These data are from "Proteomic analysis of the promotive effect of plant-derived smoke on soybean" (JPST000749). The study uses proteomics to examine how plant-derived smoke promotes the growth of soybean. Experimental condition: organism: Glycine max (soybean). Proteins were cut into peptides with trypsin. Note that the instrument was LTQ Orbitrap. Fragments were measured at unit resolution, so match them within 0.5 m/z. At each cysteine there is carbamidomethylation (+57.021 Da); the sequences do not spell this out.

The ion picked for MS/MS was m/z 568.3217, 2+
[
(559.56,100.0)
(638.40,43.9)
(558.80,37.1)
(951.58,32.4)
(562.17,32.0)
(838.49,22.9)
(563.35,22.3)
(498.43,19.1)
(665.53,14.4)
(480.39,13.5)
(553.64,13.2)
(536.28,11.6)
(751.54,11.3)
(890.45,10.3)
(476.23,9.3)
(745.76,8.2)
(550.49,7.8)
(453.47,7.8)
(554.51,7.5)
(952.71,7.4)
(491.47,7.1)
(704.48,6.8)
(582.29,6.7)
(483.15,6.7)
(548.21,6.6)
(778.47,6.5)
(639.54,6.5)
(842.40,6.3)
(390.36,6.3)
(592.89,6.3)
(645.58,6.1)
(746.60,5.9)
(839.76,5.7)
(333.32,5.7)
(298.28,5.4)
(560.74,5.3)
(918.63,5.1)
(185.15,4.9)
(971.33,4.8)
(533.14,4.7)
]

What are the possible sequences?
* AILSLFTGDAK (prob. 0.99)

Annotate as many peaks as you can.
185.15 b2; 298.28 b3; 333.32 y3; 390.36 y4; 476.23 y9^2; 480.39 b5-H2O; 491.47 y5; 498.43 b5; 559.56 precursor-H2O^2; 638.40 y6; 639.54 y6 M+1; 645.58 b6; 751.54 y7; 838.49 y8; 918.63 b9; 951.58 y9; 952.71 y9 M+1

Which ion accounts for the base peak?
The peak at m/z 559.56 is the ion precursor-H2O^2, which here means the whole peptide after loss of water.

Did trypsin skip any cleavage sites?
There are none.

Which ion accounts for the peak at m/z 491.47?
The peak at m/z 491.47 belongs to y5, i.e. the last 5 residues (TGDAK), charge 1+.